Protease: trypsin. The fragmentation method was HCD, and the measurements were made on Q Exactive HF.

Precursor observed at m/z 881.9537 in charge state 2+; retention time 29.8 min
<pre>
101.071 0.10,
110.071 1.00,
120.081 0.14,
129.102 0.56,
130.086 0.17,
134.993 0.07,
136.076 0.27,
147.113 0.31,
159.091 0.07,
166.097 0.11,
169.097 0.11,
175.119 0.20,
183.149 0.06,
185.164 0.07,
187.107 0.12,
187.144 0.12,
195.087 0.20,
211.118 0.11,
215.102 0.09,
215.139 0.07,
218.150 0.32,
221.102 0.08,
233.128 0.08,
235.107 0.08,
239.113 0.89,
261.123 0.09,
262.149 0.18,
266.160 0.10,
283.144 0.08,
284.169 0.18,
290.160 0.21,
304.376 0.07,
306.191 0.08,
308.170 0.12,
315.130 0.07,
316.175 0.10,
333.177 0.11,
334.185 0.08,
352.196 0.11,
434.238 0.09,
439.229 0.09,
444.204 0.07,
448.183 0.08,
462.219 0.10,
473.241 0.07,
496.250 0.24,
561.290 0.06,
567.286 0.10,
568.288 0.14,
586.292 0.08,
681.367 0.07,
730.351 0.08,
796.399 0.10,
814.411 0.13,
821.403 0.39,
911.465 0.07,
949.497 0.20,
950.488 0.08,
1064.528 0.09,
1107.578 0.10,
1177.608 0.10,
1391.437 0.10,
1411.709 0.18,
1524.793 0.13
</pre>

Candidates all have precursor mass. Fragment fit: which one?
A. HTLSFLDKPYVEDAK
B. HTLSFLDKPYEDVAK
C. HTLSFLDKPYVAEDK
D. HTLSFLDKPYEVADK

Answer A: HTLSFLDKPYVEDAK. For the b and y ions, the match counts are 16 for A, 14 for B, 14 for C and 14 for D.

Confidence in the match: high
Annotated peaks:
- y1, 147.113
- y2, 218.150
- y3, 333.177
- y4, 462.219
- y5, 561.290
- y7, 821.403
- y8, 949.497
- y9, 1064.528
- y10, 1177.608
- y12, 1411.709
- y13, 1524.793
- b2, 239.113
- b3, 352.196
- b4, 439.229
- b5, 586.292
- b7, 814.411
- y1-H2O, 129.102
- y1-NH3, 130.086
- y4-H2O, 444.204
- b2-H2O, 221.102
- b3-H2O, 334.185
- b5-H2O, 568.288
- b6-H2O, 681.367
- b7-H2O, 796.399
- a2, 211.118
- int. TL-CO, 187.144
- int. TL, 215.139
- int. PY-CO, 233.128
- int. SF, 235.107
- int. PY, 261.123
- imm(H), 110.071
- imm(F), 120.081
- imm(Y), 136.076